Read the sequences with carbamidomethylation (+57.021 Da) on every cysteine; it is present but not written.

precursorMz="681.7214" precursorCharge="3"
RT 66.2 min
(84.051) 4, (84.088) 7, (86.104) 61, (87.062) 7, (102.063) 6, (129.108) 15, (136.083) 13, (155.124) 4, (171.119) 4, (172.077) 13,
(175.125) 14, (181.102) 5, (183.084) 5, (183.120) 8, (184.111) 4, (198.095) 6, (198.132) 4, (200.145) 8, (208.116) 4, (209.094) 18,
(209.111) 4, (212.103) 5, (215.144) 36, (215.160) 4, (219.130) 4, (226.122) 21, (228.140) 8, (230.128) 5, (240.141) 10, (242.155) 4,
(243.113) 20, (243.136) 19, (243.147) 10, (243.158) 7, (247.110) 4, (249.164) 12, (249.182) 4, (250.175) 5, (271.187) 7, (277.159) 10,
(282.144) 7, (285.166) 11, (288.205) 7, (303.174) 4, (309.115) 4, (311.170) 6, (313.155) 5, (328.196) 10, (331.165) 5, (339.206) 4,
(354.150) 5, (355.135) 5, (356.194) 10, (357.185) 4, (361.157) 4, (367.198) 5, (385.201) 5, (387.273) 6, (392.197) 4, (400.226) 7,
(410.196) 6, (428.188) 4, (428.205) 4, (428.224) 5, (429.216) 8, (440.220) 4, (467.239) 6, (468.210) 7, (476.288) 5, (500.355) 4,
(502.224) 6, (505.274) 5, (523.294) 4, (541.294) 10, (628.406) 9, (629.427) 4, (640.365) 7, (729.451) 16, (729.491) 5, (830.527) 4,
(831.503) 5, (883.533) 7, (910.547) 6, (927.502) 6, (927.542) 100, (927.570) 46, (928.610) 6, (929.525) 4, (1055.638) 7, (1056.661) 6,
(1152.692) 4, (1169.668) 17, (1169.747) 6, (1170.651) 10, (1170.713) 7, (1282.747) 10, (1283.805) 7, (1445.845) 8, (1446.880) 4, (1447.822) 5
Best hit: IEAGNIYINKPTTGAIVLR, 99%
Formula: C92H155N25O27 | Theoretical neutral mass: 2042.1524 Da | Precursor error: -4.9 ppm | Intensity explained: 30% | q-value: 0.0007 | Measured neutral mass: 2042.142 Da | Order taken from the database: I1-E2, A3-I6, G14-A15
Peaks accounted for: 175.125 y1 | 215.144 a2 | 243.113 internal AGN | 243.136 b2 | 271.187 y2-17 | 288.205 y2 | 331.165 internal TTGA | 356.194 internal AGNI | 387.273 y3 | 467.239 b5-18 | 468.210 b5-17 | 500.355 y4 | 541.294 internal PTTGAI | 628.406 y6 | 729.451 y7 | 830.527 y8 | 910.547 y9-17 | 927.570 y9 | 1055.638 y10 | 1152.692 y11-17 | 1169.668 y11 | 1282.747 y12 | 1445.845 y13

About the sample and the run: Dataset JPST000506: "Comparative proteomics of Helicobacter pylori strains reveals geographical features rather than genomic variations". The sample: organism: Helicobacter pylori. Digestion: trypsin.